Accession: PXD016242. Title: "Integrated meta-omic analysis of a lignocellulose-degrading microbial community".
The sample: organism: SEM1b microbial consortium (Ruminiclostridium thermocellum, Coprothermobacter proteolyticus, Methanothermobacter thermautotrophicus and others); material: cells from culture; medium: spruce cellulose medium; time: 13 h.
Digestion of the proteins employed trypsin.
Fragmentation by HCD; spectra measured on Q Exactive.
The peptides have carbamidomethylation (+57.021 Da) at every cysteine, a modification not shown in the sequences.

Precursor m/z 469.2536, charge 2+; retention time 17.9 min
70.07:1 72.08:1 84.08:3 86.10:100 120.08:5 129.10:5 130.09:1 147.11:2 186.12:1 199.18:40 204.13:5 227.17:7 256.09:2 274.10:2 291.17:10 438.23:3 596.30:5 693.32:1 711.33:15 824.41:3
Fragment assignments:
Imm-L/I: 86.10
a2: 199.18
y7: 711.33
y3: 291.17
b2: 227.17
y6: 596.30
Imm-F: 120.08
y1-H2O: 129.10
y8: 824.41
Imm-K-NH3: 84.08
y1: 147.11
y7-H2O: 693.32
y1-NH3: 130.09
First choice: LIDTFGGSK - 0.95
Modified residues: none; Chemical formula: C42H68N10O14; Mass error: +1.1 ppm; Backbone bonds with an ion: 5 of 8; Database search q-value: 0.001; Protein match: DNA repair protein RecN (SAMN05660923_02539, A0A1H3CSW6); Species: Tepidimicrobium xylanilyticum